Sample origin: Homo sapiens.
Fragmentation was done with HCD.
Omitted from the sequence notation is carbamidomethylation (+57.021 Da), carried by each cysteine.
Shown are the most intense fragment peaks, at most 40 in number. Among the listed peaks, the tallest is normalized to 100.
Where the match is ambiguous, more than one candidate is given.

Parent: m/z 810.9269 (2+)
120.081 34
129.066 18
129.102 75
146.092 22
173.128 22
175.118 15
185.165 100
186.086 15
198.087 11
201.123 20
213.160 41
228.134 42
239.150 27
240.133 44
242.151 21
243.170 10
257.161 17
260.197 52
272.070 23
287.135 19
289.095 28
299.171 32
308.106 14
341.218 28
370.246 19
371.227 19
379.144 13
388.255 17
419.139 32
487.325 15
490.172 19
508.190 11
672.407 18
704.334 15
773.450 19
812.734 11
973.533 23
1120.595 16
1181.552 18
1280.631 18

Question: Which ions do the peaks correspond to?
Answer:
  120.081 Imm-F
  185.165 a2
  186.086 internal GQ
  213.160 b2
  228.134 internal QV
  242.151 internal IQ
  243.170 y2-NH3
  257.161 internal QK
  260.197 y2
  287.135 internal TGQ
  289.095 internal QC
  308.106 internal CF
  341.218 b3
  370.246 y3-H2O
  371.227 y3-NH3
  379.144 internal CFA
  388.255 y3
  487.325 y4
  508.190 internal CFAE
  672.407 y6
  773.450 y7
  973.533 y9
  1120.595 y10
  1280.631 y11

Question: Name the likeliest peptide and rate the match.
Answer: VIQCFAETGQVQKI (prob. 99%)

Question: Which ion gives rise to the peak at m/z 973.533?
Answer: m/z 973.533 is labelled y9, which refers to the last 9 residues (AETGQVQKI), charge 1+.